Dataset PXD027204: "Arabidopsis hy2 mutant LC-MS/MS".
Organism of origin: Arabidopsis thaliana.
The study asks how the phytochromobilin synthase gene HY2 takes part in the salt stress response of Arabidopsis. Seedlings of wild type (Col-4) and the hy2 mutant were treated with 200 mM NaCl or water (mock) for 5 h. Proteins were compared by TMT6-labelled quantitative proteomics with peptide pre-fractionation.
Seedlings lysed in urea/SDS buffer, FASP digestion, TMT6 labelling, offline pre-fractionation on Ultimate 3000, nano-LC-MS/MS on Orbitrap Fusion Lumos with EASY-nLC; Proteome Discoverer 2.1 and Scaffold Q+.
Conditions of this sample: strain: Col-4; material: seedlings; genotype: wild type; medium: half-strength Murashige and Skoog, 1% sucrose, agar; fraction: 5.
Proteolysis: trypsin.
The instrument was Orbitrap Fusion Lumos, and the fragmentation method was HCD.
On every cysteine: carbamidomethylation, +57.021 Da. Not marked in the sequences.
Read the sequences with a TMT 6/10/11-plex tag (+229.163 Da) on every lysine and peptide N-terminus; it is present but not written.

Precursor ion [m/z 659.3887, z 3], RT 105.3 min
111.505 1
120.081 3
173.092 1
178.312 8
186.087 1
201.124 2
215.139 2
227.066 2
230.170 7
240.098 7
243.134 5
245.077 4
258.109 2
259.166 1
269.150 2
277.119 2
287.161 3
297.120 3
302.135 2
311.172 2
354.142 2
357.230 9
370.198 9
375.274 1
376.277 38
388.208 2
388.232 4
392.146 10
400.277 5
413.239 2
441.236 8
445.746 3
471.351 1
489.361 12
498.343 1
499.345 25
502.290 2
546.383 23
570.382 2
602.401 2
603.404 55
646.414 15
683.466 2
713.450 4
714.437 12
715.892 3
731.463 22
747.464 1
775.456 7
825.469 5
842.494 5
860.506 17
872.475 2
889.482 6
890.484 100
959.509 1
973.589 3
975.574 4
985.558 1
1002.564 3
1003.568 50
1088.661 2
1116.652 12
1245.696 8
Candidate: GLVFEDLLEQGGLK
Certainty: 0.99
Not ruled out: none close
PTMs: only the fixed ones | Precursor error: +2.4 ppm | Share of listed intensity explained: 83%
Fragment annotation: y1 = 376.277, y2 = 489.361, y3 = 546.383, y4 = 603.404, y5 = 731.463, y6 = 860.506, y7 = 973.589, b2 = 400.277, b3 = 499.345, b4 = 646.414, b5 = 775.456, b6 = 890.484, b7 = 1003.568, b8 = 1116.652, b9 = 1245.696, y5-NH3 = 714.437, y6-H2O = 842.494, b6-H2O = 872.475, b7-H2O = 985.558, a3 = 471.351, a5 = 747.464, a7 = 975.574, a8 = 1088.661, int QG = 186.087, int LE-CO = 215.139, int ED-H2O = 227.066, int EQ-H2O = 240.098, int LE = 243.134, int ED = 245.077, int EQ = 258.109, int FE = 277.119, int FED = 392.146, imm. F = 120.081, whole tag = 230.170